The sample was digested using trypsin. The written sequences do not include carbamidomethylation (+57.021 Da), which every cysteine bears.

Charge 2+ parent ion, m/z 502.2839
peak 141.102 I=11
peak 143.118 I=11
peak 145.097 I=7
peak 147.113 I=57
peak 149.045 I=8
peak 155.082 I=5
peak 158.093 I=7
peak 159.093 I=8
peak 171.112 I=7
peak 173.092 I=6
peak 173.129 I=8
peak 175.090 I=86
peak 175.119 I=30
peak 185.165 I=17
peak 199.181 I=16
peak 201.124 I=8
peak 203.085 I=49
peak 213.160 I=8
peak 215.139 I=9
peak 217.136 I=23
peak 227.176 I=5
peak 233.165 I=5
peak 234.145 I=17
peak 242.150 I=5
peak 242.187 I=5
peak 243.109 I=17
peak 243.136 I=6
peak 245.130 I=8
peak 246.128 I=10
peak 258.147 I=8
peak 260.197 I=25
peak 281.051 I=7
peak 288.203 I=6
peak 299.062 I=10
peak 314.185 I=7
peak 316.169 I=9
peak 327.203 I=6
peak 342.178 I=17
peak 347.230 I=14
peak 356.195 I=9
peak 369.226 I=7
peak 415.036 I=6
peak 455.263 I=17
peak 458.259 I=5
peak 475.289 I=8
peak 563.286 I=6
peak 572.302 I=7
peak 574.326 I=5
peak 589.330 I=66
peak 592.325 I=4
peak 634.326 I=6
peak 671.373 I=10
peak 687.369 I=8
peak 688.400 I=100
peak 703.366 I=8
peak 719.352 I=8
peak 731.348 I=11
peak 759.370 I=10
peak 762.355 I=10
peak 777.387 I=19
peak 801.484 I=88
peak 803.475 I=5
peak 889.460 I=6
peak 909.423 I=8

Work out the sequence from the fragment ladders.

A precursor at m/z 502.2839 with charge 2+ means a neutral mass of 1002.553 Da.

y ions, from the C-terminus, starting at water plus a proton (19.018):
y1 147.113: +128.095 = K
y2 234.145: +87.032 = S
y3 347.230: +113.085 = L/I
y4 475.289: +128.059 = Q
y5 589.330: +114.041 = N
y6 688.400: +99.070 = V
y7 801.484: +113.084 = L/I
End of the y ladder to MH+: 202.08 = a gap consistent with A + M, or D + S, or T + T

The b ladder begins at 1.007 (a proton) and is read from the N-terminus:
b2 203.085: +202.078 = a gap consistent with A + M, or D + S, or T + T
b3 316.169: +113.084 = L/I

Sequence with mass gaps: [202.078 Da]LVNQLSK. Leu and Ile weigh the same, so both are written L.

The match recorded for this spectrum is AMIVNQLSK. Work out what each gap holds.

AM weighs 202.078, for the gap of 202.078.
Its calculated mass is 1002.553 Da, and the precursor gives 1002.553.

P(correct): 99%
Fragment annotation:
| m/z | ion |
|---|---|
| 147.113 | y1 |
| 173.129 | internal LS-CO |
| 175.090 | a2 |
| 185.165 | internal IV-CO |
| 201.124 | internal LS |
| 203.085 | b2 |
| 213.160 | internal IV |
| 217.136 | internal MI-CO |
| 234.145 | y2 |
| 242.150 | internal QL |
| 243.109 | internal NQ |
| 245.130 | internal MI |
| 316.169 | b3 |
| 327.203 | internal IVN |
| 342.178 | internal VNQ |
| 347.230 | y3 |
| 356.195 | internal NQL |
| 455.263 | internal IVNQ |
| 458.259 | y4-NH3 |
| 475.289 | y4 |
| 572.302 | y5-NH3 |
| 589.330 | y5 |
| 671.373 | y6-NH3 |
| 688.400 | y6 |
| 801.484 | y7 |